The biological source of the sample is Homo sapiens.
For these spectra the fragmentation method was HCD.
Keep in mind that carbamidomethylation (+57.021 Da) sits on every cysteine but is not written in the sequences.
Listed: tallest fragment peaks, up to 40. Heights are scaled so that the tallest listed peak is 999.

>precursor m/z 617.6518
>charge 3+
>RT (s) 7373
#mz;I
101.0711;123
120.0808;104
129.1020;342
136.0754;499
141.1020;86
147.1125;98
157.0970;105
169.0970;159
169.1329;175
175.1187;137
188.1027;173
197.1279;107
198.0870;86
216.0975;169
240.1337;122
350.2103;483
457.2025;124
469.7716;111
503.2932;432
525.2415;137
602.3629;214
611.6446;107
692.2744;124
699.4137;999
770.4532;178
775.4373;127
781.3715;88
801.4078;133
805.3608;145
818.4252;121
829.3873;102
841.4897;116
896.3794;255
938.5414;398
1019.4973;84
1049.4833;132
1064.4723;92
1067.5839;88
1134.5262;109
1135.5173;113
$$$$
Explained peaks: 101.07: a1, 136.08: immonium Y, 141.10: internal PA-CO, 169.10: internal PA, 169.13: internal PV-CO, 175.12: y1, 188.10: a2, 197.13: internal PV, 198.09: b2-H2O, 216.10: b2, 240.13: internal PAA, 350.21: y6²⁺, 457.20: b8²⁺, 469.77: y9²⁺, 503.29: y4, 602.36: y5, 611.64: prec-H2O³⁺, 699.41: y6, 770.45: y7, 818.43: y15²⁺, 841.49: y8, 896.38: b8-NH3, 938.54: y9, 1064.47: b10-NH3, 1067.58: y10, 1134.53: b11-H2O
Best match: QSYGGYKEPAAPVSIQR, almost certain, 99%
PTMs: none | Elemental formula: C82H127N23O26 | Share of listed intensity explained: 76% | Cleavages seen: 9 of 16 | Precursor neutral mass: 1849.934 Da